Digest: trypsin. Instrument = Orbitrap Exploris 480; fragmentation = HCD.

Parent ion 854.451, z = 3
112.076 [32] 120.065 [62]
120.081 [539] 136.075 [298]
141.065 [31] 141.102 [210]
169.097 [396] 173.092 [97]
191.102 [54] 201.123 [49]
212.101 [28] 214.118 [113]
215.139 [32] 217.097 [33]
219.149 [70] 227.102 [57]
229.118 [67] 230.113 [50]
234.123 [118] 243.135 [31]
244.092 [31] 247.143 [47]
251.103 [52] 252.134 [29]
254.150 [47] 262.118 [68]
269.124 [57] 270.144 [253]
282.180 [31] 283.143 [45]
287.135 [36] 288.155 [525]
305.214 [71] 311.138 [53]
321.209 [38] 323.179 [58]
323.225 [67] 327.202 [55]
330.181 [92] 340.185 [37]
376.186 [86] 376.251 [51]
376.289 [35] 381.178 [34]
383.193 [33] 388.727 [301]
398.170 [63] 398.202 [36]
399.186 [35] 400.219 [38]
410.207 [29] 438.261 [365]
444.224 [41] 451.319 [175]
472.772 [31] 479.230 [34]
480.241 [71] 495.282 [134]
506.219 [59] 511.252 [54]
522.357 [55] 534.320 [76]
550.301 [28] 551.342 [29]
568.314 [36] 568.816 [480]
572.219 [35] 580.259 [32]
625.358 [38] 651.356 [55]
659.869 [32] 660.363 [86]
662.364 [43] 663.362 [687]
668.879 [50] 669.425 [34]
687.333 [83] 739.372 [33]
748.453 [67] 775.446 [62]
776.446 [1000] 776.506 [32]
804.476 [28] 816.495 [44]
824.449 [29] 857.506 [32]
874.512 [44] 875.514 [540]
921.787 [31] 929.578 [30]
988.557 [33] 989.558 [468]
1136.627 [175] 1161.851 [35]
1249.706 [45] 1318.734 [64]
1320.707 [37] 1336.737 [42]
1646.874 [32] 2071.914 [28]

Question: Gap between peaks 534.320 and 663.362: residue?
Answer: The gap comes to 129.042. The residue that fits is glutamate (E), residue mass 129.043.

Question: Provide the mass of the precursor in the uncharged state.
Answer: With 1.00728 as the proton mass, (m/z − 1.00728) × 3 = 2560.331 Da.

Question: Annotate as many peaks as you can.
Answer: y1 +T (120.07); y2 +A (191.10); y3 +P (288.16); b1 +(+304.21)-A (376.25); b3 +GT (534.32); b4 +E (663.36); b5 +L (776.45); b6 +V (875.51); b7 +N (989.56); b8 +F (1136.63); b9 +L (1249.71); b10 +S (1336.74); b12 +YF (1646.87); y2-18 (173.09); y3-18 (270.14); y4-18 (398.20); y4-17 (399.19); b6-18 (857.51); b10-18 (1318.73); a5 (748.45); int PA-28 (141.10); int PA (169.10); int LS (201.12); int TQ-18 (212.10); int VN (214.12); int EL-28 (215.14); int FV-28 (219.15); int VE (229.12); int TQ (230.11); int NF-28 (234.12); int EL (243.14); int FV (247.14); int SY (251.10); int NF (262.12); int GTQ-18 (269.12); int YF-28 (283.14); int GTQ (287.14); int YF (311.14); int LVN (327.20); int FVE (376.19); int SYF (398.17); int LGTQ (400.22); int YFV (410.21); int FLSY (511.25); imm. F (120.08); imm. Y (136.08); cleaved tag (305.21)

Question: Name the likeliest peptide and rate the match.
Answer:
* (+304.21)-AGTELVNFLSYFVELGTQPAT (confidence 99%)